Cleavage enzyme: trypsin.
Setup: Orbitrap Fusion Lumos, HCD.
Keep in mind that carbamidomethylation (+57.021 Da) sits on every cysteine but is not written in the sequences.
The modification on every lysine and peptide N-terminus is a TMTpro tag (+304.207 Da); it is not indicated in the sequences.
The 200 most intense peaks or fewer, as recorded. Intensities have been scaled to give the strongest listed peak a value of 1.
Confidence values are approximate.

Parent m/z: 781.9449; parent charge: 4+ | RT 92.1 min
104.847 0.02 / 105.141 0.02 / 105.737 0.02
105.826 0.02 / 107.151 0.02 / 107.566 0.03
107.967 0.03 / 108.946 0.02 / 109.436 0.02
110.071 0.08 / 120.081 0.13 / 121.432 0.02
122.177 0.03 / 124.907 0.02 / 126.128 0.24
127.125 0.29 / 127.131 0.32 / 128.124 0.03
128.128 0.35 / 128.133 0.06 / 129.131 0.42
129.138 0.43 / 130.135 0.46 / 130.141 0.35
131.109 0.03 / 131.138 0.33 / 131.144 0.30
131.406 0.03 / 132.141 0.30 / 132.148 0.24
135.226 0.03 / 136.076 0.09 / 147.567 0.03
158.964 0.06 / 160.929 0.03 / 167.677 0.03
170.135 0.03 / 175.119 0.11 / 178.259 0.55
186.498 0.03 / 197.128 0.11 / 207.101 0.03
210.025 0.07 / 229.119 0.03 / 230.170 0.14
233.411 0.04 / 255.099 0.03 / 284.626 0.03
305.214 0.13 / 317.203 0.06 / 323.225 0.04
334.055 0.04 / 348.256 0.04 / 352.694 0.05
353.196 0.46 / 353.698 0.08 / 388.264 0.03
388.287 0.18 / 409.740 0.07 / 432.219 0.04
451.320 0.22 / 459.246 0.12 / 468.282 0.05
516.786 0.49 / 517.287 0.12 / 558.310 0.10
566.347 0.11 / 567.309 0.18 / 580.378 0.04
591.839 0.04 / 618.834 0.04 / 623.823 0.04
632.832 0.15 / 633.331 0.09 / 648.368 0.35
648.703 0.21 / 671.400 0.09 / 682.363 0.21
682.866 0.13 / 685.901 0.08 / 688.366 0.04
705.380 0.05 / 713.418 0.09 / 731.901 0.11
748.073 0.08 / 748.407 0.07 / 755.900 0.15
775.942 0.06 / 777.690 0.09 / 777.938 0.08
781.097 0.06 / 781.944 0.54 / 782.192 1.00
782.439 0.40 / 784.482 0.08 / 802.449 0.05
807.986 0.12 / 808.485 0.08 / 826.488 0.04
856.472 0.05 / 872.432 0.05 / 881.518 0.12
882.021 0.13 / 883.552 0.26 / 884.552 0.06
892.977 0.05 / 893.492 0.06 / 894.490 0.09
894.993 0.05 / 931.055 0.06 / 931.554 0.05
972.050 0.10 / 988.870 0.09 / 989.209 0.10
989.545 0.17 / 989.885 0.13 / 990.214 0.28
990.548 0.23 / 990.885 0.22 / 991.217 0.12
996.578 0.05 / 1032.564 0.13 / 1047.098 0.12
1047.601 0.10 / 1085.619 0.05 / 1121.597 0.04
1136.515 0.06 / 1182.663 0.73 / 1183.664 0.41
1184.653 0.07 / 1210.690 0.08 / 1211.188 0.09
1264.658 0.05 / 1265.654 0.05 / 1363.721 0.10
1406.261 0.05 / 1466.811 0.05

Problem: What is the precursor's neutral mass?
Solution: Using (m/z − 1.00728) × 4, the mass is 3123.750 Da.

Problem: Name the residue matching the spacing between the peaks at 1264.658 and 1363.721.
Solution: The residue mass of valine (V) is 99.068, which matches the gap of 99.063.

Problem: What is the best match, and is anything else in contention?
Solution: REDIVDTMVFKPSDVLLVHFR, 0.99

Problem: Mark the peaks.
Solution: 782.192: p++++ isotope; 1182.663: y10; 781.944: p++++; 516.786: b6++; 130.135: reporter ion; 353.196: b3++; 129.138: reporter ion; 129.131: reporter ion; 1183.664: y10 isotope; 782.439: p++++ 2nd isotope; 128.128: reporter ion; 130.141: reporter ion; 648.368: b11+++; 131.138: reporter ion; 127.131: reporter ion; 131.144: reporter ion; 132.141: reporter ion; 127.125: reporter ion; 883.552: y7; 126.128: reporter ion; 132.148: reporter ion; 648.703: b11+++ isotope; 682.363: b9++; 567.309: b7++; 632.832: b8++; 755.900: b10++; 1032.564: b6; 120.081: immonium F; 882.021: y12++ isotope; 305.214: intact tag; 682.866: b9++ isotope; 1047.098: y15++; 517.287: b6++ isotope; 807.986: y11++; 881.518: y12++; 459.246: y3; 175.119: y1; 558.310: y4; 1047.601: y15++ isotope; 1363.721: b9; 972.050: b11++; 671.400: y5; 633.331: b8++ isotope; 1211.188: y18++ isotope; 777.690: p-NH3++++; 353.698: b3++ isotope; 748.073: b14+++; 777.938: p-NH3++++ isotope; 784.482: y6; 110.071: immonium H; 1210.690: y18++; 808.485: y11++ isotope; 748.407: b14+++ isotope; 409.740: b4++; 884.552: y7 isotope; 931.055: y13++; 128.133: reporter ion; 705.380: b3; 1085.619: y9; 1265.654: b8 isotope; 1264.658: b8; 931.554: y13++ isotope; 996.578: y14++; 1466.811: b20-H2O++; 688.366: b3-NH3; 580.378: internal FK; 1121.597: b14++; 591.839: y10++; 623.823: b8-H2O++; 128.124: reporter ion; 229.119: internal DI

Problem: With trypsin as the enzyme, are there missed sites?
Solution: Yes, 1; the enzyme did not cut after R1.

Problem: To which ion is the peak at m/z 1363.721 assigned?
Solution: The ion b9 gives the peak at m/z 1363.721; it corresponds to the first 9 residues (REDIVDTMV), charge 1+.